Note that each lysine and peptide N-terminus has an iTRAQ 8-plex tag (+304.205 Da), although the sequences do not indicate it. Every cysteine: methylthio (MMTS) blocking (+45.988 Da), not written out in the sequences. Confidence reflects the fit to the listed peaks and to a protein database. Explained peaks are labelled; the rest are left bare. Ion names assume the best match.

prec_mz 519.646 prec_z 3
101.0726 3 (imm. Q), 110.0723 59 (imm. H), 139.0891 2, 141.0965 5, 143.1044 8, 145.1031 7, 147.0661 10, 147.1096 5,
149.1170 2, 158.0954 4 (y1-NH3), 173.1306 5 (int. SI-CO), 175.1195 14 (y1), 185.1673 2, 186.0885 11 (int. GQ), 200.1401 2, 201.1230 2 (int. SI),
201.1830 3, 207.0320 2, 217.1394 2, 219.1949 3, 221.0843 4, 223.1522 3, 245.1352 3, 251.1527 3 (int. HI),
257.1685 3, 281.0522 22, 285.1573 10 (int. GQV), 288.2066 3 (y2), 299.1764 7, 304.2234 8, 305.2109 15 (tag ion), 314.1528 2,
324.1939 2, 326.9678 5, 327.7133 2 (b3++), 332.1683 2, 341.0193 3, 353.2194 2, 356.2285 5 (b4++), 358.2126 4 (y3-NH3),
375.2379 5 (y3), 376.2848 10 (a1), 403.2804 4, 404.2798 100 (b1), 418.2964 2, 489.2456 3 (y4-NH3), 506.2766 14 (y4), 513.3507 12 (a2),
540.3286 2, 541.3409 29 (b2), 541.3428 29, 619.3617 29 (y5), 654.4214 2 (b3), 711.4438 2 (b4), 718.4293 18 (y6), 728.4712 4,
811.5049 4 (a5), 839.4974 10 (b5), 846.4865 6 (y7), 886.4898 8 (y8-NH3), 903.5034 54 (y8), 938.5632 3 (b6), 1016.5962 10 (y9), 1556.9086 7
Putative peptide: VHIGQVIMSIR
Estimated confidence: confident, 99%
Mods: only the fixed ones | Calculated monoisotopic mass: 1555.9175 Da | Cleavages seen: 10 of 10 | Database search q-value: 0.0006 | Stretches of unproven order: none

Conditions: Sample organism: Homo sapiens. Experimental condition: strain: Calu-3; material: cells. The peptides come from proteins digested with trypsin. Acquired on TripleTOF 5600.